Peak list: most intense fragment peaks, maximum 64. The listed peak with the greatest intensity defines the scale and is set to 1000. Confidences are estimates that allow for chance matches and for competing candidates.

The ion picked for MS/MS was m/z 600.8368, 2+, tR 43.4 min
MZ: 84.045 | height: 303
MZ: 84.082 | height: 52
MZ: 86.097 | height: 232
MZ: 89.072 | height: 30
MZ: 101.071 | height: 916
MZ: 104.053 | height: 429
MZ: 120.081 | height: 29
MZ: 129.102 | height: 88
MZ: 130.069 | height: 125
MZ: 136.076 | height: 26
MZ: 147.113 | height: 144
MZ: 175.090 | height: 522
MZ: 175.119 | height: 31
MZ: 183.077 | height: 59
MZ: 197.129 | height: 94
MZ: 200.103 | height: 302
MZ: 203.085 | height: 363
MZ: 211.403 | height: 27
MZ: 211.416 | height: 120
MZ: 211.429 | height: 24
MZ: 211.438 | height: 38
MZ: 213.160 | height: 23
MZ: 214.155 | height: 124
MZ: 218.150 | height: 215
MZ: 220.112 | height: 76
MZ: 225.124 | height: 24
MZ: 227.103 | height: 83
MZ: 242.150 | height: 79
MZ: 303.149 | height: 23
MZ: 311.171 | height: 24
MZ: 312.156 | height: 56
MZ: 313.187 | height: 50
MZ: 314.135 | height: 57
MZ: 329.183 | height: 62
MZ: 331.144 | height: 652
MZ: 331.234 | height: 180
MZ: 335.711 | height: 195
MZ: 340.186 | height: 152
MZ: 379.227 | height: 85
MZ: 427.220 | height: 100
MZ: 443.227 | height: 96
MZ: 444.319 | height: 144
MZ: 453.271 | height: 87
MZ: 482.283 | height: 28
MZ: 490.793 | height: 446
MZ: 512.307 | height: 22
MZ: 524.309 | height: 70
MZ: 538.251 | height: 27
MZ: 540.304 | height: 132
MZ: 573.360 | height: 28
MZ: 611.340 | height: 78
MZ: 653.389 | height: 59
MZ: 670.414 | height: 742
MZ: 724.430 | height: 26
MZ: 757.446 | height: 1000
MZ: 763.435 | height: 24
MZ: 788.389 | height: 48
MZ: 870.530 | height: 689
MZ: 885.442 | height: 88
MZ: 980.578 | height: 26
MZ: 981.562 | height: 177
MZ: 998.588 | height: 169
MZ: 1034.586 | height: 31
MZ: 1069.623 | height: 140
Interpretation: MAQLSPELLAK (confidence 99%)
Elemental formula: C53H93N13O16S
Precursor mass error: +0.5 ppm
Protein match: L-threonine dehydratase (ilvA, P73375)
Location: 59-69
Organism: Synechocystis sp.
Residues whose order the peaks leave open: none
What each peak is: 84.045 E-H2O immonium | 84.082 K-NH3 immonium | 86.097 L/I immonium | 101.071 Q immonium | 104.053 M immonium | 129.102 y1-H2O | 147.113 y1 | 175.090 a2 | 200.103 int AQ | 203.085 b2 | 214.155 int QL-CO | 218.150 y2 | 227.103 int PE | 242.150 int QL | 303.149 a3 | 311.171 int QLS-H2O | 313.187 int AQL | 314.135 int SPE | 329.183 int QLS | 331.144 b3 | 331.234 y3 | 335.711 y6^2 | 340.186 int PEL | 379.227 y7^2 | 427.220 int LSPE | 444.319 y4 | 453.271 int PELL | 490.793 y9-H2O^2 | 524.309 int PELLA | 573.360 y5 | 653.389 y6-NH3 | 670.414 y6 | 757.446 y7 | 870.530 y8 | 980.578 y9-H2O | 981.562 y9-NH3 | 998.588 y9 | 1069.623 y10

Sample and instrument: The sample was prepared from Synechocystis sp. PCC 6803 substr. GT-I. Conditions of this sample: strain: PCC 6803 substrain GT-I; material: cells; medium: BG-11; setting: turbidostat photobioreactor, artificial day-night light regime, 7% CO2. Proteolysis was carried out with trypsin. Spectra were recorded on Q Exactive HF using HCD fragmentation.